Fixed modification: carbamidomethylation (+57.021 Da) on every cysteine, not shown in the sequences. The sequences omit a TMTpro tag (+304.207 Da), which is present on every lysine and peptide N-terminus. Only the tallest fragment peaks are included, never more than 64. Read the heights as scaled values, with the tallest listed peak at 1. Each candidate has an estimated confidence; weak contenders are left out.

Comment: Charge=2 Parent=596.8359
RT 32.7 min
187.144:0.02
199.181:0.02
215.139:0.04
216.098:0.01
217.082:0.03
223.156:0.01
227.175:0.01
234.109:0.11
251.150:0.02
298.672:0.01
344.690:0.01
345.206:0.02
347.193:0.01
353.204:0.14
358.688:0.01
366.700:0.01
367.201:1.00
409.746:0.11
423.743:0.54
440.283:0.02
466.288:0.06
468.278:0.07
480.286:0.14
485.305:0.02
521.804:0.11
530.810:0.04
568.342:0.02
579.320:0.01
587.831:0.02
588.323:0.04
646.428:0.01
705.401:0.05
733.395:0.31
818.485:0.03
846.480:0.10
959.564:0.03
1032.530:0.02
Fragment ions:
ion	m/z
y2 +TN	234.109
y3 +I	347.193
b1 +Y	468.278
b3 +QH	733.395
b4 +L	846.480
b4++	423.743
b5 +I	959.564
b5++	480.286
b6++ +T	530.810
y2-H2O	216.098
y2-NH3	217.082
b6-H2O++	521.804
a1	440.283
a2	568.342
a3	705.401
a4	818.485
p-H2O++	587.831
p-NH3++	588.323
internal IT-CO	187.144
internal LI-CO	199.181
internal IT	215.139
internal HL-CO	223.156
internal LI	227.175
internal HL	251.150
Candidate: YQHLITN - highly likely, 95%
Theoretical neutral mass: 1191.6573 Da
Precursor error: -0.0 ppm
Share of listed intensity explained: 56%
Bond coverage: 5 of 6
Protein's organism: Mus musculus
Cleavage: one end was not made by the enzyme
Residues the ladder does not order: Q2-H3

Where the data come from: Sample origin: Mus musculus. Sample conditions: extract: streptavidin-enriched biotinylated proteins; fraction: fraction 5. Digestion of the proteins employed trypsin. Fragmentation by HCD.